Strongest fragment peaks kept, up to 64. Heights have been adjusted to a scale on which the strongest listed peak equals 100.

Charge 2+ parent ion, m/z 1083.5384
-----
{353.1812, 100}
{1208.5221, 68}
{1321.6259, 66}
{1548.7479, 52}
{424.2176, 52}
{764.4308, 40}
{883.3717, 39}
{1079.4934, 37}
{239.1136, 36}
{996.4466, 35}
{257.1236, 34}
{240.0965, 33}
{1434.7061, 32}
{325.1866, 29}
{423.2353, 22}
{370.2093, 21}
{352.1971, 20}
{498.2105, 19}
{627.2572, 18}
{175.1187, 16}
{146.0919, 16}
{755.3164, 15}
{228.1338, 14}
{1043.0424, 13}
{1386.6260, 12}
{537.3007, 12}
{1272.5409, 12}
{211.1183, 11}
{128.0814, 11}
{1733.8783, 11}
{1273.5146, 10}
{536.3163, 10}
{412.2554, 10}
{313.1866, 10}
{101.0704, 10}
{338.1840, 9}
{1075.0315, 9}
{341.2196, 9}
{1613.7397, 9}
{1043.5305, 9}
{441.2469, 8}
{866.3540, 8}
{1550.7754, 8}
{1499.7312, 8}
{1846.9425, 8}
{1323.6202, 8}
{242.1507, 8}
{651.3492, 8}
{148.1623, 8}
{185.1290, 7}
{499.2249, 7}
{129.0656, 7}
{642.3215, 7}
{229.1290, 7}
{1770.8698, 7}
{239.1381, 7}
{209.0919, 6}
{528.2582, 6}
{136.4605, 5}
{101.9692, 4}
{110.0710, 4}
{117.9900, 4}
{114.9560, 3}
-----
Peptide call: QQLALNLLEM(ox)IQQEC(cam)YR
Confidence in the match: 99%
Modified residues: oxidation on M10 and carbamidomethylation on C15 | Mass error: +0.6 ppm | Bond coverage: 11 of 16 | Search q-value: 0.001 | Precursor neutral mass: 2165.062 Da
Interpreted peaks:
-----
{353.1812, 100} b3-NH3
{1208.5221, 68} none
{1321.6259, 66} y10-CH4SO
{1548.7479, 52} y12-CH4SO
{424.2176, 52} b4-NH3
{764.4308, 40} b7-NH3
{883.3717, 39} y6
{1079.4934, 37} y8-CH4SO
{239.1136, 36} b2-H2O
{996.4466, 35} y7
{257.1236, 34} b2
{240.0965, 33} b2-NH3
{1434.7061, 32} y11-CH4SO
{325.1866, 29} none
{423.2353, 22} b4-H2O
{370.2093, 21} b3
{352.1971, 20} b3-H2O
{498.2105, 19} y3
{627.2572, 18} y4
{175.1187, 16} y1
{146.0919, 16} none
{755.3164, 15} y5
{228.1338, 14} internal LN
{1043.0424, 13} none
{1386.6260, 12} none
{537.3007, 12} b5-NH3
{1272.5409, 12} y9
{211.1183, 11} none
{128.0814, 11} none
{1733.8783, 11} none
{1273.5146, 10} none
{536.3163, 10} b5-H2O
{412.2554, 10} internal LALN
{313.1866, 10} internal QLA
{101.0704, 10} a1
{338.1840, 9} y2
{1075.0315, 9} parent-NH3^2+
{341.2196, 9} internal LNL
{1613.7397, 9} none
{1043.5305, 9} none
{441.2469, 8} b4
{866.3540, 8} y6-NH3
{1550.7754, 8} none
{1499.7312, 8} none
{1846.9425, 8} none
{1323.6202, 8} none
{242.1507, 8} internal QL
{651.3492, 8} b6-NH3
{148.1623, 8} none
{185.1290, 7} internal LA
{499.2249, 7} none
{129.0656, 7} none
{642.3215, 7} none
{229.1290, 7} a2
{1770.8698, 7} none
{239.1381, 7} none
{209.0919, 6} none
{528.2582, 6} none
{136.4605, 5} none
{101.9692, 4} none
{110.0710, 4} none
{117.9900, 4} none
{114.9560, 3} none
-----

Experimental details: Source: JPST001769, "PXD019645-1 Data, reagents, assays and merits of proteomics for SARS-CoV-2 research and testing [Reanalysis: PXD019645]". The protein sample was treated with trypsin for digestion. Which instrument? Orbitrap Fusion Lumos.